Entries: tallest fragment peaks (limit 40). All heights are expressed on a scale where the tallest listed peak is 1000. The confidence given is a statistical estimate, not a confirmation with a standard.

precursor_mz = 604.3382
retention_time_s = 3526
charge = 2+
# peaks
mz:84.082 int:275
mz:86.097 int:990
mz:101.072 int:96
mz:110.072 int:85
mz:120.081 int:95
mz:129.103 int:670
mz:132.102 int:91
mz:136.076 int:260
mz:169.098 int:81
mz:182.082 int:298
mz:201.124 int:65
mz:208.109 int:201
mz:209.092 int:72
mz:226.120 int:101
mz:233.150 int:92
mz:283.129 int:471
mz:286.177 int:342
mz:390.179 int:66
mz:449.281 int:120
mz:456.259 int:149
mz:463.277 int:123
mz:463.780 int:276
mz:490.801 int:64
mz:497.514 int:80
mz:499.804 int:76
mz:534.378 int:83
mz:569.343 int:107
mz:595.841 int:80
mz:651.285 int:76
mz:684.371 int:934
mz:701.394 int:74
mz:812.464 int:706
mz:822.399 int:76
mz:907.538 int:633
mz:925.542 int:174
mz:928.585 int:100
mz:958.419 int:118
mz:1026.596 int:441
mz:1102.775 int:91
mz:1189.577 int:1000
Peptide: RVAELDKITY (0.99)
Modified residues: none; Theoretical neutral mass: 1206.6608 Da; Share of listed intensity explained: 56%; Bonds covered: 6 of 9; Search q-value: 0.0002; Protein match: Structural maintenance of chromosomes protein 4 (SMC4, Q9NTJ3); Residues: 1106-1115; Precursor neutral mass: 1206.662 Da; Order taken from the database: R1-E4
Annotated peaks: 84.08 (imm(K-NH3)), 86.10 (imm(L/I)), 136.08 (imm(Y)), 182.08 (y1), 283.13 (y2), 456.26 (b4), 463.28 (b8^2), 569.34 (b5), 684.37 (b6), 812.46 (b7), 907.54 (b8-H2O), 925.54 (b8), 1026.60 (b9)

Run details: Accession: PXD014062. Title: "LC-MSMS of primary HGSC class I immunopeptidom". The biological material was derived from Homo sapiens. Conditions of this sample: material: ovarian tumor tissue; clinical group: high-grade serous ovarian carcinoma; extract: MHC class I immunoprecipitated peptides (W6/32). The samples were not digested with a protease. Data were collected on Q Exactive HF.